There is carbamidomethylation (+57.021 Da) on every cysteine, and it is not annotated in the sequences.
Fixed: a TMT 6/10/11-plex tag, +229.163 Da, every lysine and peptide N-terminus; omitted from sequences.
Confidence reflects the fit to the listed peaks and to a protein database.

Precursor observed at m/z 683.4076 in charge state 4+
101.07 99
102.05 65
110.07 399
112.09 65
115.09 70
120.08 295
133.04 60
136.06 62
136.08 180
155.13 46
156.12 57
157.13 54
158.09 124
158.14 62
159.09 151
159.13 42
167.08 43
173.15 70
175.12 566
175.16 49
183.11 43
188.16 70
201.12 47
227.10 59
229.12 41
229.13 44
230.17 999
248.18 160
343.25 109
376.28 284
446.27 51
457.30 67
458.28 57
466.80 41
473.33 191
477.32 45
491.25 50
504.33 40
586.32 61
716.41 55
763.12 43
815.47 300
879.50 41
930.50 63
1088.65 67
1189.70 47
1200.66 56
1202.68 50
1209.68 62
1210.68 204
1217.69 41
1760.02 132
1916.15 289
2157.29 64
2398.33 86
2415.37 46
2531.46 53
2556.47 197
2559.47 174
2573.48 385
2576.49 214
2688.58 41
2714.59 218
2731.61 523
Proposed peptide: KTERDELLKDLQQSIAR
Est. probability: 99%
PTMs: only the fixed ones
Precursor error: +0.2 ppm
Backbone bonds with an ion: 8 of 16
From protein: Programmed cell death 6-interacting protein (PDCD6IP, Q8WUM4)
Precursor neutral mass: 2729.601 Da
Peaks accounted for: 230.17: intact tag, 175.12: y1+, 815.47: y7+, 1916.15: b10+, 158.09: y1-NH3+, 101.07: Imm-Q, 1088.65: b5+, 102.05: Imm-E, 112.09: Imm-R-NH3, 2157.29: b12+, 930.50: y8+, 1200.66: b6-NH3+, 446.27: y4+, 1189.70: a6+, 229.13: y2-NH3+, 1217.69: b6+, 879.50: y13++

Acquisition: The sample comes from Homo sapiens. Recorded for this sample: material: esophageal biopsy; multiplexed: Barrett's esophagus, paired adjacent normal and non-Barrett's control biopsies. Proteins were proteolysed with trypsin. The data come from Q Exactive HF-X. Peaks come from MaxQuant's processed lists, in which most multiply charged fragments are given as 1+.